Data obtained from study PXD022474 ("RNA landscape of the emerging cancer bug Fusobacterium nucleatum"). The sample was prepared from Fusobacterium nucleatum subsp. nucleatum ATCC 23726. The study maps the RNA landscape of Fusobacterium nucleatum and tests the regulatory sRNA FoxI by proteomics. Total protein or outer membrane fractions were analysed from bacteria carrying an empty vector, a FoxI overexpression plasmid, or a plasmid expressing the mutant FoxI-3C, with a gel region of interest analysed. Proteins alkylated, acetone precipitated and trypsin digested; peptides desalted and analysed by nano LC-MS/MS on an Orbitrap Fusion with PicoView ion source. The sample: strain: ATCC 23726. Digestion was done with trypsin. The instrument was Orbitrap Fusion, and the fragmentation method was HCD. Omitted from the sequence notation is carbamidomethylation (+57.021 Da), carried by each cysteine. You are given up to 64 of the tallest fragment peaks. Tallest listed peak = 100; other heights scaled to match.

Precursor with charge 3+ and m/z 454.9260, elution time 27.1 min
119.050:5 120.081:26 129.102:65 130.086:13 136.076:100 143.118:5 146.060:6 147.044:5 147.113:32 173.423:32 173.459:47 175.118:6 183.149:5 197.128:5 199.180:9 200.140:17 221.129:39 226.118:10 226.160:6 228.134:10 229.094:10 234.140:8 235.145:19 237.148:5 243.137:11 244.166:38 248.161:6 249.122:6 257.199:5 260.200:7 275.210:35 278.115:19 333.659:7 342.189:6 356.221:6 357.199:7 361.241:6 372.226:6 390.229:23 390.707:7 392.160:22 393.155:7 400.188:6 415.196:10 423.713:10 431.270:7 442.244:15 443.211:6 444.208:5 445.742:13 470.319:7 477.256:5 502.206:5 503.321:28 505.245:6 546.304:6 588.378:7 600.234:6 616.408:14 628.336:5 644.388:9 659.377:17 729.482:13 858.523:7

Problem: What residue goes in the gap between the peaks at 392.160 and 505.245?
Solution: Difference 113.085, in line with leucine or isoleucine (L/I) (residue mass 113.084).

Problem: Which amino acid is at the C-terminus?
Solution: That is lysine (K).

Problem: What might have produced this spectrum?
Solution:
#1 YNNIEIIIDKK (confident)

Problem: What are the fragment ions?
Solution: immonium Y at 136.08; y1-H2O at 129.10; y2 at 275.21; y1 at 147.11; y4 at 503.32; y3 at 390.23; b3 at 392.16; b2 at 278.12; y5 at 616.41; y1-NH3 at 130.09; y6 at 729.48; y7 at 858.52; b4 at 505.25; internal IEI at 356.22; y3-H2O at 372.23; y2-H2O at 257.20

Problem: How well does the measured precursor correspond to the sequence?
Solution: The m/z should be 454.9258 in theory, so the error is +0.5 ppm.

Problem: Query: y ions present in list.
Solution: y1, y2, y3, y4, y5, y6 and y7.